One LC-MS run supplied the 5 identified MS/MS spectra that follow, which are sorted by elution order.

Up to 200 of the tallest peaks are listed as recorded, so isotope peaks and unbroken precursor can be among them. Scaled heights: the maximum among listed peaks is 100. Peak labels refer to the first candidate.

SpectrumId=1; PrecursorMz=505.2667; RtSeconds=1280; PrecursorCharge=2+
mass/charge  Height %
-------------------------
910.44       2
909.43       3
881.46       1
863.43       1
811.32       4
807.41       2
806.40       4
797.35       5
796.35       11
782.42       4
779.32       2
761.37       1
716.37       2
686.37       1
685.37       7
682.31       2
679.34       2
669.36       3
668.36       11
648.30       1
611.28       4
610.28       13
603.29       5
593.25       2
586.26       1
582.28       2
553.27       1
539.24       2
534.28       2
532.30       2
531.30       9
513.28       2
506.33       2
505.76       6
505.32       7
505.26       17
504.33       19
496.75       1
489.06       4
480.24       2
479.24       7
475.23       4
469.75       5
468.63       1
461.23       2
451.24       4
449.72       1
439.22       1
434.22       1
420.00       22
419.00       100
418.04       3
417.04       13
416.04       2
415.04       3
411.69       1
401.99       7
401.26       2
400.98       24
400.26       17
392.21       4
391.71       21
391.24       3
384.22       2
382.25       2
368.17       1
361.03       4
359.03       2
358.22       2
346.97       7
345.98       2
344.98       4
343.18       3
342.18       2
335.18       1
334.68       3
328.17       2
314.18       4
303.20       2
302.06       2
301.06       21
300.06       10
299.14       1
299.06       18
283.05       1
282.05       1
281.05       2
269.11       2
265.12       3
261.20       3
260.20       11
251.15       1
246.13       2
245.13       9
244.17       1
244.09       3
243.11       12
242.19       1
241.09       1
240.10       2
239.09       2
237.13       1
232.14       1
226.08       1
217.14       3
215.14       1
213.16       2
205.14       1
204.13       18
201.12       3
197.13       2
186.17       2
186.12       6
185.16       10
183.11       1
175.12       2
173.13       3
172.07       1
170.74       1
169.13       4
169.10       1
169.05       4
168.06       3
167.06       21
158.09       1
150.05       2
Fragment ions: {"204.13": "y2", "303.20": "y3", "400.26": "y4", "531.30": "y5", "668.36": "y6", "334.68": "y6^2", "384.22": "y7^2", "469.75": "y9^2", "243.11": "b3", "342.18": "b4", "479.24": "b5", "610.28": "b6", "806.40": "b8", "186.12": "y2-H2O", "382.25": "y4-H2O", "226.08": "b3-NH3", "593.25": "b6-NH3", "314.18": "a4", "451.24": "a5", "582.28": "a6", "496.75": "precursor-NH3^2", "328.17": "internal-MPV", "368.17": "internal-VHM", "205.14": "y2 13C", "335.18": "y6^2 13C", "401.26": "y4 13C", "480.24": "b5 13C", "532.30": "y5 13C", "611.28": "b6 13C", "669.36": "y6 13C"}
Match: AGNVHMPVGK
How sure: 99%
Chemical formula: C43H72N14O12S
From protein: Large ribosomal subunit protein uL1 (rplA, O67759)
Position in protein: 172-181

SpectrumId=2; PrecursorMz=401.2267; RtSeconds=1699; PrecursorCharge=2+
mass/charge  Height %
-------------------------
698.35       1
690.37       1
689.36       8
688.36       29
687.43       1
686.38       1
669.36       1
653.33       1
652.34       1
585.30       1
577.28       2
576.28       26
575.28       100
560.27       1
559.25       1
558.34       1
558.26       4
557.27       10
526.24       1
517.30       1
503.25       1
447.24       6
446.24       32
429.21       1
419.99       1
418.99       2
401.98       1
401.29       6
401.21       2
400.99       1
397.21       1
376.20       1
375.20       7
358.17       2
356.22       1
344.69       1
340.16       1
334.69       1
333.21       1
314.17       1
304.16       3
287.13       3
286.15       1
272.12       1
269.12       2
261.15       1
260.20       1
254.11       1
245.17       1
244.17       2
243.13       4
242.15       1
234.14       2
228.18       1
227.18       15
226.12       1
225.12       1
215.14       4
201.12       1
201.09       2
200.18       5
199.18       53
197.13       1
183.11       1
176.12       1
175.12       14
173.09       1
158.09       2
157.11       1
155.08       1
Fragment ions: {"175.12": "y1", "304.16": "y2", "375.20": "y3", "446.24": "y4", "575.28": "y5", "688.36": "y6", "344.69": "y6^2", "227.18": "b2", "356.22": "b3", "157.11": "y1-H2O", "158.09": "y1-NH3", "286.15": "y2-H2O", "287.13": "y2-NH3", "358.17": "y3-NH3", "429.21": "y4-NH3", "557.27": "y5-H2O", "199.18": "a2", "173.09": "internal-EA-CO", "201.09": "internal-EA", "215.14": "internal-LE-CO", "225.12": "internal-LE-H2O", "243.13": "internal-LE", "254.11": "internal-EAA-H2O", "272.12": "internal-EAA", "314.17": "internal-LEA", "176.12": "y1 13C", "200.18": "a2 13C", "228.18": "b2 13C", "376.20": "y3 13C", "447.24": "y4 13C", "576.28": "y5 13C", "577.28": "y5 13C2", "689.36": "y6 13C", "690.37": "y6 13C2"}
Match: LLEAAER
How sure: 99%
Chemical formula: C34H60N10O12
From protein: LL-diaminopimelate aminotransferase (dapL, O66630)
Position in protein: 375-381

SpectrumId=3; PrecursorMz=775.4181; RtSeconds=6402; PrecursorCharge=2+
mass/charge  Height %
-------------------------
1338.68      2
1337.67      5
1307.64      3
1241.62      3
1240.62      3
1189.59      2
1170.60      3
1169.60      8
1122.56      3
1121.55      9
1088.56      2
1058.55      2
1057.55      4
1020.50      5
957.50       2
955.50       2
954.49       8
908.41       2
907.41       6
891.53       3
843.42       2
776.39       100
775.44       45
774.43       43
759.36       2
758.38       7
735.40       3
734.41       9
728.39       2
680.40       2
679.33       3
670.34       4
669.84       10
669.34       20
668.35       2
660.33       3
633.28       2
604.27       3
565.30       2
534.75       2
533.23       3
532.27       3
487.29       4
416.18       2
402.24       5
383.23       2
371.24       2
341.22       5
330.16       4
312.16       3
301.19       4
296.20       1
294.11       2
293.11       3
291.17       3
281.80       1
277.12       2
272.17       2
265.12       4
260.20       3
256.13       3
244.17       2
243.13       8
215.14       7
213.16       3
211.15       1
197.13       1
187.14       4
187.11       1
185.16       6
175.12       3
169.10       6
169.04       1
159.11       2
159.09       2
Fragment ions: {"260.20": "y2", "734.41": "y6", "954.49": "y8", "1240.62": "y11", "1337.67": "y12", "669.34": "y12^2", "213.16": "b2", "660.33": "y12-H2O^2", "185.16": "a2", "256.13": "internal-PAS", "604.27": "internal-PASQGY", "669.84": "y12^2 13C", "670.34": "y12^2 13C2", "955.50": "y8 13C", "1241.62": "y11 13C", "1338.68": "y12 13C"}
Match: IVPASQGYPFTEIK
How sure: 90%
Chemical formula: C73H112N16O21
From protein: General secretion pathway protein D (gspD, O67320)
Position in protein: 89-102
Likely co-fragmented peptide: LESVTLDM[Oxidation]LGQAEK, charge 2, m/z 775.39; its peaks: b2 243.13, b3 330.16, y5 532.27, y8 907.41, y9 1020.50, y10 1121.55

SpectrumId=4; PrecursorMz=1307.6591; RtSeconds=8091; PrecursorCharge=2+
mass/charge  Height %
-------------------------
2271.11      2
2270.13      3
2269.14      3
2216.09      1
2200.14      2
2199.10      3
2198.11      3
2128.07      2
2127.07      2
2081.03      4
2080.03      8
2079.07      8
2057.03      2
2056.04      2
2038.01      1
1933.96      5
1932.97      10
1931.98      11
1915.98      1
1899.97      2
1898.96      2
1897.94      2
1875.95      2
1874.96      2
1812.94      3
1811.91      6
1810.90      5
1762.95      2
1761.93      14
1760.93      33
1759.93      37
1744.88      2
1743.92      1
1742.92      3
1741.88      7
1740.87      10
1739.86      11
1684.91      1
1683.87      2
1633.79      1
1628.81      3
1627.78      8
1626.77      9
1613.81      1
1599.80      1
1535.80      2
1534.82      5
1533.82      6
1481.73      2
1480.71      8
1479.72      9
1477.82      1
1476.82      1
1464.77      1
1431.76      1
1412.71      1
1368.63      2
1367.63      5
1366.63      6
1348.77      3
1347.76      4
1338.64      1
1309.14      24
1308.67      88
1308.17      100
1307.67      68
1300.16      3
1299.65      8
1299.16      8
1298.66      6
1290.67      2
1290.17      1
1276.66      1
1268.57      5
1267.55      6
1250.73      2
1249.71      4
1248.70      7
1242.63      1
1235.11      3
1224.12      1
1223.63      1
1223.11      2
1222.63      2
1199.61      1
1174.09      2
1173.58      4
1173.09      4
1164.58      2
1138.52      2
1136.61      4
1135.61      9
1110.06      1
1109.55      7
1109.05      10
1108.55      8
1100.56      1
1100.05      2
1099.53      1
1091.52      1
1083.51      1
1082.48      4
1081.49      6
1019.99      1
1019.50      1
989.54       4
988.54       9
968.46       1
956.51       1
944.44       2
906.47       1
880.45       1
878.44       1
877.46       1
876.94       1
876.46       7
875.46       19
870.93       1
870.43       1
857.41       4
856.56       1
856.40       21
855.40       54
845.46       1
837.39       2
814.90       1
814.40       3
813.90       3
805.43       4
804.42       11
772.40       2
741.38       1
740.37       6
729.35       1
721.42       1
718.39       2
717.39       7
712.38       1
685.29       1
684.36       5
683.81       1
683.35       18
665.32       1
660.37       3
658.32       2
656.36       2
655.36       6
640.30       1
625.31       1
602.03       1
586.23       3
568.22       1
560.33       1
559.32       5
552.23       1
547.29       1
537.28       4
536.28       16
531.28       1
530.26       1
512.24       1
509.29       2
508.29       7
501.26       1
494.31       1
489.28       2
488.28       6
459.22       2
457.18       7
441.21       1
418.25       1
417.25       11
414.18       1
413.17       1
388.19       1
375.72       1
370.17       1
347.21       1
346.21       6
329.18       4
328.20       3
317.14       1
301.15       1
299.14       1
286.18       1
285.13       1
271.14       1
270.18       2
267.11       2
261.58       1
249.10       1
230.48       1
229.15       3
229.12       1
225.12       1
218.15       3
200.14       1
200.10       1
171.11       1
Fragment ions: {"218.15": "y2", "346.21": "y3", "417.25": "y4", "488.28": "y5", "559.32": "y6", "660.37": "y7", "717.39": "y8", "804.42": "y9", "875.46": "y10", "988.54": "y11", "1135.61": "y12", "1248.70": "y13", "1347.76": "y14", "1476.82": "y15", "1533.82": "y16", "1759.93": "y18", "880.45": "y18^2", "1874.96": "y19", "1931.98": "y20", "2079.07": "y21", "2216.09": "y22", "1108.55": "y22^2", "1173.09": "y23^2", "1222.63": "y24^2", "171.11": "b2", "270.18": "b3", "536.28": "b5", "683.35": "b6", "740.37": "b7", "855.40": "b8", "1081.49": "b10", "1138.52": "b11", "1267.55": "b12", "1366.63": "b13", "683.81": "b13^2", "1479.72": "b14", "1626.77": "b15", "813.90": "b15^2", "1739.86": "b16", "870.43": "b16^2", "1810.90": "b17", "1897.94": "b18", "2056.04": "b20", "2127.07": "b21", "2198.11": "b22", "1099.53": "b22^2", "2269.14": "b23", "200.14": "y2-H2O", "328.20": "y3-H2O", "329.18": "y3-NH3", "1742.92": "y18-NH3", "1100.05": "y22-NH3^2", "1164.58": "y23-NH3^2", "837.39": "b8-H2O", "2038.01": "b20-H2O", "1019.50": "b20-H2O^2", "508.29": "a5", "655.36": "a6", "1338.64": "a13", "1298.66": "precursor-H2O^2", "1307.67": "precursor^2", "200.10": "internal-AQ", "229.12": "internal-VE", "249.10": "internal-EH-H2O", "267.11": "internal-EH", "271.14": "internal-AAQ", "285.13": "internal-HF", "301.15": "internal-GTAA", "317.14": "internal-ASGT", "413.17": "internal-PEGE", "457.18": "internal-HFGD", "347.21": "y3 13C", "418.25": "y4 13C", "489.28": "y5 13C", "509.29": "a5 13C", "537.28": "b5 13C", "560.33": "y6 13C", "656.36": "a6 13C", "684.36": "b6 13C", "718.39": "y8 13C", "805.43": "y9 13C", "814.40": "b15^2 13C", "814.90": "b15^2 13C2", "856.40": "b8 13C", "857.41": "b8 13C2", "870.93": "b16^2 13C", "876.46": "y10 13C", "877.46": "y10 13C2", "989.54": "y11 13C", "1100.56": "y22-NH3^2 13C", "1109.05": "y22^2 13C", "1109.55": "y22^2 13C2", "1110.06": "y22^2 13C3", "1136.61": "y12 13C", "1173.58": "y23^2 13C", "1174.09": "y23^2 13C2", "1249.71": "y13 13C", "1299.16": "precursor-H2O^2 13C", "1299.65": "precursor-H2O^2 13C2", "1300.16": "precursor-H2O^2 13C3", "1308.17": "precursor^2 13C", "1308.67": "precursor^2 13C2", "1348.77": "y14 13C", "1367.63": "b13 13C", "1368.63": "b13 13C2", "1477.82": "y15 13C", "1480.71": "b14 13C", "1534.82": "y16 13C", "1627.78": "b15 13C", "1740.87": "b16 13C", "1741.88": "b16 13C2", "1743.92": "y18-NH3 13C", "1760.93": "y18 13C", "1761.93": "y18 13C2", "1811.91": "b17 13C", "1875.95": "y19 13C", "1932.97": "y20 13C", "1933.96": "y20 13C2", "2057.03": "b20 13C", "2128.07": "b21 13C", "2199.10": "b22 13C"}
Match: GLVEHFGDPEGEVLFIASGTAAAQAK
How sure: 99%
Chemical formula: C117H180N30O38
From protein: Ferredoxin oxidoreductase alpha subunit (forA1, O67254)
Position in protein: 279-304

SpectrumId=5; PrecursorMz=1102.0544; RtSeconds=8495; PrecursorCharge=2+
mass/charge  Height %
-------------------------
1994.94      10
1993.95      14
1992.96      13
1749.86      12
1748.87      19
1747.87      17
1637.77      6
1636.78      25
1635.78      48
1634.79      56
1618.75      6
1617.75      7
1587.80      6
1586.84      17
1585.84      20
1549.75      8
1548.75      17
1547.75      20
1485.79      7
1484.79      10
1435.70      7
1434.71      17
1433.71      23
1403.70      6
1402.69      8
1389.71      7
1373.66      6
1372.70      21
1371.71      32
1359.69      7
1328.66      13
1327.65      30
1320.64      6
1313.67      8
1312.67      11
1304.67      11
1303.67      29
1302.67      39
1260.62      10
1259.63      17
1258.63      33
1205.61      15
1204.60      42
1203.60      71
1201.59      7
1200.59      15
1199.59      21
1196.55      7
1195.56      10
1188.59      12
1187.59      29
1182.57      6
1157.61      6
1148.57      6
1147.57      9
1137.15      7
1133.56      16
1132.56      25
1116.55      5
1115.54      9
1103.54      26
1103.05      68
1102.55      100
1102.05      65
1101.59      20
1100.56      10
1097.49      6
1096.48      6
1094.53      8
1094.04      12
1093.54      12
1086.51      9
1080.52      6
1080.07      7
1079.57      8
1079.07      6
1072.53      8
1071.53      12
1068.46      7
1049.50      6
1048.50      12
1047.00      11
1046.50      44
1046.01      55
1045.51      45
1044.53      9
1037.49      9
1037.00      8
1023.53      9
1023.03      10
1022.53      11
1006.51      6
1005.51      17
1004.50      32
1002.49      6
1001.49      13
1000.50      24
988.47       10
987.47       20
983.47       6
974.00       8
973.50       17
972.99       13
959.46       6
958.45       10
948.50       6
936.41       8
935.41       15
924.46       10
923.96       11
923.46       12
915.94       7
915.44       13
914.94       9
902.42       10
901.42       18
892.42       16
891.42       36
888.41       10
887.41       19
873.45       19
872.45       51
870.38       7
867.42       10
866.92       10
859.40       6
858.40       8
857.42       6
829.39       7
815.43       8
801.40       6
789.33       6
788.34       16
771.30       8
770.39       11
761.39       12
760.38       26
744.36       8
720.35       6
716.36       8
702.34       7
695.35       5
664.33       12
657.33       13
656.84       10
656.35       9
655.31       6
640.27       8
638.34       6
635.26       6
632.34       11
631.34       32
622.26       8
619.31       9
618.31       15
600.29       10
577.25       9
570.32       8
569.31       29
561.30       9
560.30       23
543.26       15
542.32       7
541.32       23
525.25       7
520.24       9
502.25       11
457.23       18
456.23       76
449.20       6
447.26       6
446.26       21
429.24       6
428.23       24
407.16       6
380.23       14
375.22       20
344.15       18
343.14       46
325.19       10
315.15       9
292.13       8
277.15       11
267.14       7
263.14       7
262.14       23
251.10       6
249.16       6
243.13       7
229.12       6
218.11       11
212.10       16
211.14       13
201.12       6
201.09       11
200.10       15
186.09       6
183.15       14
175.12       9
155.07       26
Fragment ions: {"262.14": "y2", "375.22": "y3", "446.26": "y4", "560.30": "y5", "631.34": "y6", "760.38": "y7", "891.42": "y8", "1004.50": "y9", "1132.56": "y10", "1203.60": "y11", "1302.67": "y12", "1433.71": "y13", "1547.75": "y14", "1634.79": "y15", "1747.87": "y16", "1992.96": "y19", "1045.51": "y20^2", "211.14": "b2", "325.19": "b4", "456.23": "b5", "569.31": "b6", "656.35": "b7", "770.39": "b8", "901.42": "b9", "1000.50": "b10", "1071.53": "b11", "1199.59": "b12", "1312.67": "b13", "987.47": "y9-NH3", "1115.54": "y10-NH3", "1617.75": "y15-NH3", "1037.00": "y20-NH3^2", "638.34": "b7-H2O", "983.47": "b10-NH3", "1182.57": "b12-NH3", "183.15": "a2", "428.23": "a5", "541.32": "a6", "1093.54": "precursor-NH3^2", "1102.05": "precursor^2", "186.09": "internal-AN", "200.10": "internal-AQ", "201.09": "internal-EA", "201.12": "internal-IS", "212.10": "internal-PGG", "343.14": "internal-PGGM", "543.26": "internal-PGGMIS", "344.15": "internal-PGGM 13C", "429.24": "a5 13C", "447.26": "y4 13C", "457.23": "b5 13C", "542.32": "a6 13C", "570.32": "b6 13C", "632.34": "y6 13C", "761.39": "y7 13C", "892.42": "y8 13C", "902.42": "b9 13C", "988.47": "y9-NH3 13C", "1001.49": "b10 13C", "1002.49": "b10 13C2", "1005.51": "y9 13C", "1006.51": "y9 13C2", "1037.49": "y20-NH3^2 13C", "1046.01": "y20^2 13C", "1046.50": "y20^2 13C2", "1047.00": "y20^2 13C3", "1072.53": "b11 13C", "1094.04": "precursor-NH3^2 13C", "1094.53": "precursor-NH3^2 13C2", "1102.55": "precursor^2 13C", "1103.05": "precursor^2 13C2", "1103.54": "precursor^2 13C3", "1116.55": "y10-NH3 13C", "1133.56": "y10 13C", "1200.59": "b12 13C", "1201.59": "b12 13C2", "1204.60": "y11 13C", "1205.61": "y11 13C2", "1303.67": "y12 13C", "1304.67": "y12 13C2", "1313.67": "b13 13C", "1434.71": "y13 13C", "1548.75": "y14 13C", "1549.75": "y14 13C2", "1618.75": "y15-NH3 13C", "1635.78": "y15 13C", "1636.78": "y15 13C2", "1637.77": "y15 13C3", "1748.87": "y16 13C", "1749.86": "y16 13C2", "1993.95": "y19 13C"}
Match: IPGGMISNMVAQLMEANALDK
How sure: 99%
Chemical formula: C93H159N25O30S3
From protein: Pyruvate carboxylase c-terminal domain (pycA, O67484)
Position in protein: 321-341

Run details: The biological material was derived from Aquifex aeolicus. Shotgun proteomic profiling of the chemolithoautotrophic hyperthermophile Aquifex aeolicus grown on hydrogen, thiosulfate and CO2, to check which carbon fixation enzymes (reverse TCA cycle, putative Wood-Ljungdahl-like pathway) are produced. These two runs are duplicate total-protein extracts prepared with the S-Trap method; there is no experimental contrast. The sample: strain: VF5; material: cells; medium: SME mineral medium with thiosulfate under H2/CO2; time: late exponential phase; extract: total protein extract (5% SDS), S-Trap digestion. The sample was digested using trypsin. Recorded with HCD fragmentation (instrument: Q Exactive).